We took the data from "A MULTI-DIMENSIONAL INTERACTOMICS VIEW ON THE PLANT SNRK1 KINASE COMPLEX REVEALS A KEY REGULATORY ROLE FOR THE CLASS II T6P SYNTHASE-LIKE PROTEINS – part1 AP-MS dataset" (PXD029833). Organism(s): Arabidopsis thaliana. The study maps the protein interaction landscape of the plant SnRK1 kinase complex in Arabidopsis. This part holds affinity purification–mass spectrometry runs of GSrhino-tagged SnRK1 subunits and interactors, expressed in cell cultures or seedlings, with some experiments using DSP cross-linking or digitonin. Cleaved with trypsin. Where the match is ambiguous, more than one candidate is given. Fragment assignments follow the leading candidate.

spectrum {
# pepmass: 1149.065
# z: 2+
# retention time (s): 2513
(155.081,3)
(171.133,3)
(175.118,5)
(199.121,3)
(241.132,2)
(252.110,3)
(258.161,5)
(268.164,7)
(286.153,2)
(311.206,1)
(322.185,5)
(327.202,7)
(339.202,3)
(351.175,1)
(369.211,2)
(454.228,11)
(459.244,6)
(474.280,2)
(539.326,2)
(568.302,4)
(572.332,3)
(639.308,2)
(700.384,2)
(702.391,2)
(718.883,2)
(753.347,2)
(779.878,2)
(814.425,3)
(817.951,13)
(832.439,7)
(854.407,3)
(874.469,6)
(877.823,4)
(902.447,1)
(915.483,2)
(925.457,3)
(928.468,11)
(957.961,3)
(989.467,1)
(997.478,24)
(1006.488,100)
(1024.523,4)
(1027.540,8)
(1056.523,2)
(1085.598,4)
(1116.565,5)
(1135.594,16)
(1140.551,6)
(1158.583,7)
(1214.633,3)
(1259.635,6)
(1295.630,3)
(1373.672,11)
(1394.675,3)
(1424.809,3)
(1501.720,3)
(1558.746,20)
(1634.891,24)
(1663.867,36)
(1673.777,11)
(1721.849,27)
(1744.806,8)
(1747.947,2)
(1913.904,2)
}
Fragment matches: internal PG = 155.081, y1 = 175.118, a2 = 258.161, internal PGL = 268.164, b2 = 286.153, y2 = 322.185, internal PGLA = 339.202, internal PGLAD = 454.228, y3 = 459.244, y4 = 572.332, y5 = 700.384, y13++ = 779.878, y6 = 814.425, y7 = 928.468, y17++ = 957.961, y18-H2O++ = 997.478, y18++ = 1006.488, y8 = 1027.540, precursor-NH3++ = 1140.551, y9 = 1158.583, y10 = 1259.635, y11 = 1373.672, y12 = 1501.720, y13 = 1558.746, y14 = 1673.777, y15 = 1744.806
Sequence: WVPGLADGQNTMVNNQLHFR, probability 99%
Monoisotopic mass: 2296.1171 Da
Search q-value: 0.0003
Observed mass: 2296.115 Da
Order taken from the database: W1-V2, G4-L5